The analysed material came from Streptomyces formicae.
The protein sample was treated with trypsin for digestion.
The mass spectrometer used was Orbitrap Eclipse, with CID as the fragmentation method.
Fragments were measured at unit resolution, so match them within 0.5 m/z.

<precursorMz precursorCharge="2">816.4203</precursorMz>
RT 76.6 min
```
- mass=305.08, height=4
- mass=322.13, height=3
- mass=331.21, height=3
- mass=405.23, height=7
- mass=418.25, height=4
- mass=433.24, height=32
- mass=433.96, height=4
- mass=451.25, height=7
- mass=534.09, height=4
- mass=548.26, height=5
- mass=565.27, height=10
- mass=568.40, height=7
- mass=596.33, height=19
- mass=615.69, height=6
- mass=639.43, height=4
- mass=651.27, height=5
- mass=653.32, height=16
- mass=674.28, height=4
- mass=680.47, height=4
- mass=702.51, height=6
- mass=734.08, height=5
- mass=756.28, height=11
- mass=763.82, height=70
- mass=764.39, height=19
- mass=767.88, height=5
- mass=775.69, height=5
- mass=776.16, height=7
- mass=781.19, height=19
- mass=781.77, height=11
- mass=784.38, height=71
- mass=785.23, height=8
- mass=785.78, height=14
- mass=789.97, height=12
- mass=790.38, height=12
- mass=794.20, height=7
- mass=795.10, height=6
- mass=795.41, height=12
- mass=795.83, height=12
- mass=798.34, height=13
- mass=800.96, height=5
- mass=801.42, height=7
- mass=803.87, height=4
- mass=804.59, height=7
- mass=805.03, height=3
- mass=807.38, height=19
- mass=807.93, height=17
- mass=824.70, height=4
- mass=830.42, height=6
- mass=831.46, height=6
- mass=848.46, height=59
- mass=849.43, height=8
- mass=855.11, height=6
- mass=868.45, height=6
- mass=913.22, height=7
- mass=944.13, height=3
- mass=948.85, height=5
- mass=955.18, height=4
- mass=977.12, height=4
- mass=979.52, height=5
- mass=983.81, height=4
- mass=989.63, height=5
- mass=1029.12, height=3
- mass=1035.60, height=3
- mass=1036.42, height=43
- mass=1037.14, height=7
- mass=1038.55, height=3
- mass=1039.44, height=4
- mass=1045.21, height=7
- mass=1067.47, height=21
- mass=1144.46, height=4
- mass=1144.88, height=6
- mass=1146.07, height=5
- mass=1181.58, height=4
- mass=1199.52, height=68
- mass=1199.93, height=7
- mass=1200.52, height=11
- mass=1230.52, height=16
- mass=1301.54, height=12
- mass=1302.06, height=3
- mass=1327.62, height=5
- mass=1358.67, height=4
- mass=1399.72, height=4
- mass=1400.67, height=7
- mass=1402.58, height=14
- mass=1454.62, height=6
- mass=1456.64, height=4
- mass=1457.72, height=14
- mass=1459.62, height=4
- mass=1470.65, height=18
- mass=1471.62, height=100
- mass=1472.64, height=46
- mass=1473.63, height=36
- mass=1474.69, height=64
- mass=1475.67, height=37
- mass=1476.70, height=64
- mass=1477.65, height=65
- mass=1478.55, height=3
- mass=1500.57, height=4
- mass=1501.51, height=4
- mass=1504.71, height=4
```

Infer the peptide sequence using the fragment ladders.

The neutral mass is 1630.826 Da for the 2+ precursor at m/z 816.4203.

y ions in order from the C-terminus, measured from water plus a proton (19.018):
y ion 331.21: +312.19 = maybe R + R
y ion 565.27: +234.06 = tentatively A + Y, or F + S, or H + P, or M(+15.99) + S, order unknown
y ion 848.46: +283.19 = tentatively P + W, order unknown
y ion 979.52: +131.06 = M
y ion 1036.42: +56.90 = G
y ion 1199.52: +163.10 = Y
Beyond the last y ion, up to the whole peptide (MH+): 432.31 = Q with the terminal +304.21

Stepping through the b ions from the N-terminus, beginning from a proton (1.007):
b1 433.24: +432.23 = Q with the terminal +304.21
b2 596.33: +163.09 = Y
b3 653.32: +56.99 = G
b4 784.38: +131.06 = M
b6 1067.47: +283.09 = tentatively P + W, order unknown
b7 1230.52: +163.05 = Y
b8 1301.54: +71.02 = A
b9 1358.67: +57.13 = G
b10 1457.72: +99.05 = V
From: last b ion; to: whole peptide (MH+ - H2O); difference: 156.10 = R

Combined: [+304.2071]-QYGM{283.09}YAGVR. These steps give only the mass of each gap.

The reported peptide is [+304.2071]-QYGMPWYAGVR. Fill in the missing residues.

283.09 = PW (calculated 283.132)
Whole peptide: calculated 1630.825 Da, measured 1630.826.

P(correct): 99%
Identified fragments: y3 at 331.21 | a1 at 405.23 | b1 at 433.24 | y5-NH3 at 548.26 | y5 at 565.27 | a2 at 568.40 | b2 at 596.33 | b3 at 653.32 | a4 at 756.28 | b4 at 784.38 | b4 isotope at 785.23 | precursor-H2O^2+ at 807.38 | y7-H2O at 830.42 | y7 at 848.46 | y7 isotope at 849.43 | y8 at 979.52 | y9 at 1036.42 | b6 at 1067.47 | y10 at 1199.52 | b7 at 1230.52 | b8 at 1301.54 | b9 at 1358.67 | b10 at 1457.72